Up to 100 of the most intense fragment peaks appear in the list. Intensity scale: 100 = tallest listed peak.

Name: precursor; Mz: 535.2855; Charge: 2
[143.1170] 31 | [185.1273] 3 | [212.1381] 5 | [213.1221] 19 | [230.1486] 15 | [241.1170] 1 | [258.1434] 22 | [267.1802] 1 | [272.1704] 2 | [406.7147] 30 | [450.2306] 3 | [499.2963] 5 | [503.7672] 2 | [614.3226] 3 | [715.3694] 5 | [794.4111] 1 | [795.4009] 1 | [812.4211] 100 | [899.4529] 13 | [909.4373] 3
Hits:
- (cam)-LSPTDNLPR (prob. 80%)
Observed mass: 1068.556 Da
Identified fragments:
- y7, 812.4211
- a1, 143.1170
- y7++, 406.7147
- b2, 258.1434
- a2, 230.1486
- y8, 899.4529
- y6, 715.3694
- y4, 499.2963
- y5, 614.3226
- y8++, 450.2306
- y2, 272.1704
- y7-H2O, 794.4111
- y7-NH3, 795.4009

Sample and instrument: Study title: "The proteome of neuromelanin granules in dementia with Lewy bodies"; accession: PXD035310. The biological source of the sample is Homo sapiens. enzyme=trypsin. Precursors were fragmented using HCD; instrument: Orbitrap Fusion Lumos.